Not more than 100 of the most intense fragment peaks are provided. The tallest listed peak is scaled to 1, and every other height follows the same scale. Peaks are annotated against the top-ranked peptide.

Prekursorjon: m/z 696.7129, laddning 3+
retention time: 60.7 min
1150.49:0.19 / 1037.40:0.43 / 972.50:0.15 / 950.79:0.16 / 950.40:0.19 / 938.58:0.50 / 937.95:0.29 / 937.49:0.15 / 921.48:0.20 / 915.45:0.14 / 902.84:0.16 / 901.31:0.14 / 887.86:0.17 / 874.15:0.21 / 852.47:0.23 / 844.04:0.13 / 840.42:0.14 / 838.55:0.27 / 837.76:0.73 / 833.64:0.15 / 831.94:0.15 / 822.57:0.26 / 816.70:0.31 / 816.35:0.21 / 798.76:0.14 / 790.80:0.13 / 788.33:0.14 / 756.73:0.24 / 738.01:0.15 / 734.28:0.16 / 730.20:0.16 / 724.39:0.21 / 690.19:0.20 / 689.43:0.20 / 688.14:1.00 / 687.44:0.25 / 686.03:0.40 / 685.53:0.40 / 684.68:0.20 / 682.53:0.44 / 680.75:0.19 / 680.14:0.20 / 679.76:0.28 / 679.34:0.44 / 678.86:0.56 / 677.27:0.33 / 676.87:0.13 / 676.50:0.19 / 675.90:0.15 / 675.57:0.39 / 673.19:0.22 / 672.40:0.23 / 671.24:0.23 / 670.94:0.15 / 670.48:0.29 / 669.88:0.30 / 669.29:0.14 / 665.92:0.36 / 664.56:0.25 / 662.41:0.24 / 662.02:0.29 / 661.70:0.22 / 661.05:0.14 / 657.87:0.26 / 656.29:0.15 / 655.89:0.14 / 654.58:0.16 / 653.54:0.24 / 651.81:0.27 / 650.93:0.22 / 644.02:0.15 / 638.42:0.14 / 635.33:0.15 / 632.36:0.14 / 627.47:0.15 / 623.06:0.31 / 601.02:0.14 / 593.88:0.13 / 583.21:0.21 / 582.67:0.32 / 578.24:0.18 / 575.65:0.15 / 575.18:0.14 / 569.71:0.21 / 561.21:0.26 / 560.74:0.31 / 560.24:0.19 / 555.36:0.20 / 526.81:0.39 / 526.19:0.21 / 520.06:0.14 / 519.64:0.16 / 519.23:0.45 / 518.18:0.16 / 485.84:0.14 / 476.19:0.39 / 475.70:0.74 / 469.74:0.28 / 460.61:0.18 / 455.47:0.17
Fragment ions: y8 at 950.40 | y8(2+) at 475.70 | y9 at 1037.40 | y9(2+) at 519.23 | y10 at 1150.49 | y12(2+) at 682.53 | y15(2+) at 837.76 | y17(2+) at 937.49 | b9 at 938.58 | b9(2+) at 469.74 | b10(2+) at 526.81 | b13(2+) at 662.02
Candidates:
1) TLTVPVNNVISPSYEEVVK (probable)
Molecular formula: C94H154N22O31
Monoisotopic mass: 2087.1150 Da
Precursor error: +0.9 ppm
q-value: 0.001
Precursor neutral mass: 2087.117 Da
Order not fixed by the main ion series: T1-L2, T3-V4, P5-N7, N8-V9, P12-S13, Y14-K19

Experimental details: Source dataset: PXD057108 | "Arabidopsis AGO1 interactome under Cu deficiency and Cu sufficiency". Source organism: Arabidopsis thaliana. Conditions of this sample: strain: Col-0; material: seedlings; time: 12 days growth; extract: Strep-Tactin affinity purification of TST-AGO1 complexes. Digested with trypsin. Instrument used: Orbitrap Fusion. Fragmentation used: CID. Fragments were measured at unit resolution, so match them within 0.5 m/z.